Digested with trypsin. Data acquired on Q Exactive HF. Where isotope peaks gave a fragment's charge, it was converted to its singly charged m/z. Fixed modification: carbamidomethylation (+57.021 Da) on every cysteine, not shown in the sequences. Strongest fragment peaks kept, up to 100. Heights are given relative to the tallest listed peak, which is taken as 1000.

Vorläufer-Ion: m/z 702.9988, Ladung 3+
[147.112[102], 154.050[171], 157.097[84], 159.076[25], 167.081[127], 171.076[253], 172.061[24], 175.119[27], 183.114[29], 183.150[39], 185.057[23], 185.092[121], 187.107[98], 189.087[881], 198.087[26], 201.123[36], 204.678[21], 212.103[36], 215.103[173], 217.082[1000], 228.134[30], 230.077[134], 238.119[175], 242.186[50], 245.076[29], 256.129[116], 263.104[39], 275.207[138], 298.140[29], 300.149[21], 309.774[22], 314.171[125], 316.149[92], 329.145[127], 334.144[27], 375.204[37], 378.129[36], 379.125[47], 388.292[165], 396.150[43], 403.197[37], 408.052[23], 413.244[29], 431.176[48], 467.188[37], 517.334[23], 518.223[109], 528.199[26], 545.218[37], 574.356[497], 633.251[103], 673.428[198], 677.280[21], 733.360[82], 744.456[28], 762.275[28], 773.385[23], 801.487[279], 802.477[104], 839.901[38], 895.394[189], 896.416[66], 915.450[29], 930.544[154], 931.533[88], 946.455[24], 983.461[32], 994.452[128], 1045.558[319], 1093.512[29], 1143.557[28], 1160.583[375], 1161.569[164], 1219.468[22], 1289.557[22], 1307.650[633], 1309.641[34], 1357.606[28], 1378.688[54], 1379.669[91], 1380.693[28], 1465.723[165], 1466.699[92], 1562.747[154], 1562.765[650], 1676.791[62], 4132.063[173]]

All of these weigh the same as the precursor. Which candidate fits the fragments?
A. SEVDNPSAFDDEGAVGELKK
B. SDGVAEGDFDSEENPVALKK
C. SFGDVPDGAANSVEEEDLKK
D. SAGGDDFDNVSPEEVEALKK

A - SEVDNPSAFDDEGAVGELKK. The number of matched b and y ions is 21 for A, 3 for B, 3 for C and 5 for D.

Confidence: 99%
Explained peaks:
147.112: y1
275.207: y2
388.292: y3
517.334: y4
574.356: y5
673.428: y6
744.456: y7
801.487: y8
1045.558: y10
1160.583: y11
1307.650: y12
1378.688: y13
1465.723: y14
733.360: y14^2
1562.765: y15
1676.791: y16
896.416: y17^2
217.082: b2
316.149: b3
431.176: b4
545.218: b5
1143.557: y11-NH3
773.385: y15-NH3^2
298.140: b3-H2O
528.199: b5-NH3
189.087: a2
157.097: VG internal
159.076: SA internal
167.081: PS-H2O internal
185.092: PS internal
187.107: VD-CO internal
212.103: NP internal
215.103: VD internal
228.134: GAV internal
230.077: DN internal
238.119: PSA-H2O internal
242.186: LK internal
245.076: DE internal
256.129: PSA internal
263.104: FD internal
329.145: VDN internal
378.129: FDD internal
403.197: PSAF internal
518.223: PSAFD internal
633.251: PSAFDD internal